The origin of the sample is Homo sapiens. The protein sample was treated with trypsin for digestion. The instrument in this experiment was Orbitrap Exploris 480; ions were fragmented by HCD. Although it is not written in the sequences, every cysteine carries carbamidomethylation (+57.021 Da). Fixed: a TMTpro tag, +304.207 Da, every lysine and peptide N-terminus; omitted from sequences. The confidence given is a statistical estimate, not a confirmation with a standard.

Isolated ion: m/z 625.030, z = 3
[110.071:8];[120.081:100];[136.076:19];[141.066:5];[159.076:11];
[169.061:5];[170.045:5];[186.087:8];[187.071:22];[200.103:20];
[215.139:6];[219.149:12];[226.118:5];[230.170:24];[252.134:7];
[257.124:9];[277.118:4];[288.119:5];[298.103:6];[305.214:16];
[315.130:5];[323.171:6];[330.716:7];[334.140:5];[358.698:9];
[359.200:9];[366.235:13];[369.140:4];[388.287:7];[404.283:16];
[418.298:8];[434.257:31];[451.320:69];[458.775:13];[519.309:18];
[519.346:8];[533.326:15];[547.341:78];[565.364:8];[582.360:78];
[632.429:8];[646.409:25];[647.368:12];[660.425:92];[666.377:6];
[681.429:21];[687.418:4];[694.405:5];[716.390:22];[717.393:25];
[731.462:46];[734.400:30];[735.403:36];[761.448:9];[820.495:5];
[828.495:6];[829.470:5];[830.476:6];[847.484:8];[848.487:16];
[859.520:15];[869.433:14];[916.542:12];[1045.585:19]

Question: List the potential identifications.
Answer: ELIAQGEFVMK (prob. 0.99)

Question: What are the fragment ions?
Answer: [(120.081, "F immonium"), (159.076, "GE-CO internal"), (169.061, "GE-H2O internal"), (186.087, "QG internal"), (187.071, "GE internal"), (200.103, "AQ internal"), (257.124, "AQG internal"), (277.118, "EF internal"), (305.214, "intact tag"), (315.130, "QGE internal"), (334.140, "GEF internal"), (434.257, "b1"), (451.320, "y1"), (519.346, "a2"), (547.341, "b2"), (582.360, "y2"), (632.429, "a3"), (660.425, "b3"), (681.429, "y3"), (731.462, "b4"), (828.495, "y4"), (859.520, "b5"), (916.542, "b6"), (1045.585, "b7")]

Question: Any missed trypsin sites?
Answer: Zero missed sites.